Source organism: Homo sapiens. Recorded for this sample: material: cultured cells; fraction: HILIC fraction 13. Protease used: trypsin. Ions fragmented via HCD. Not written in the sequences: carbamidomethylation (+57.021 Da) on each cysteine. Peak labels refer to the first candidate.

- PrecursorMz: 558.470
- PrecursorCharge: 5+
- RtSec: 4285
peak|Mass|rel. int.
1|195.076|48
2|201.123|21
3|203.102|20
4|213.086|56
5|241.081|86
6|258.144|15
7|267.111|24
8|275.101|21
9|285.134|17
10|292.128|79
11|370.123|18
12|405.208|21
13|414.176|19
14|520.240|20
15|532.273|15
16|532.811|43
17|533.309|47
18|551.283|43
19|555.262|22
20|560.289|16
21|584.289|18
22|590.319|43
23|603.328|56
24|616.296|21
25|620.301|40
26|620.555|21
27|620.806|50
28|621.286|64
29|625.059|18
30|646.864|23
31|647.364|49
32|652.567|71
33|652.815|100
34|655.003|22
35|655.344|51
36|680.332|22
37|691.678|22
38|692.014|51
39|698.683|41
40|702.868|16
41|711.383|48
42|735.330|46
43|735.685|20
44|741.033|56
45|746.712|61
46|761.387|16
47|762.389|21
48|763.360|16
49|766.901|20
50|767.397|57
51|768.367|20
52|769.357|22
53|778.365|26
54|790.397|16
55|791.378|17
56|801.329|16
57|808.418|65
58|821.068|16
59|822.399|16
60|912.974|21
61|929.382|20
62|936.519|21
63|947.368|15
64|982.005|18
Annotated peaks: y4 551.283 | y5 +E 680.332 | y6 +K 808.418 | y7 +K 936.519 | y8++ +K 532.811 | y9++ +D 590.319 | y10++ +L 646.864 | y11++ +E 711.383 | y14++ +FQQ 912.974 | y17+++ +FEH 746.712 | b2 +YQ 292.128 | y2-NH3 258.144 | y3-NH3 405.208 | y6-H2O 790.397 | y6-NH3 791.378 | y11-NH3++ 702.868 | y12-NH3++ 766.901 | b2-NH3 275.101 | int(FEH) 414.176 | y8++ M+1 533.309 | y10++ M+1 647.364 | y12-NH3++ M+1 767.397
Candidates, best first:
* YQEEFEHFQQELDKKKEEFQK via the M+1 peak, probability 0.80
Neutral mass: 2787.314 Da (M+1 peak)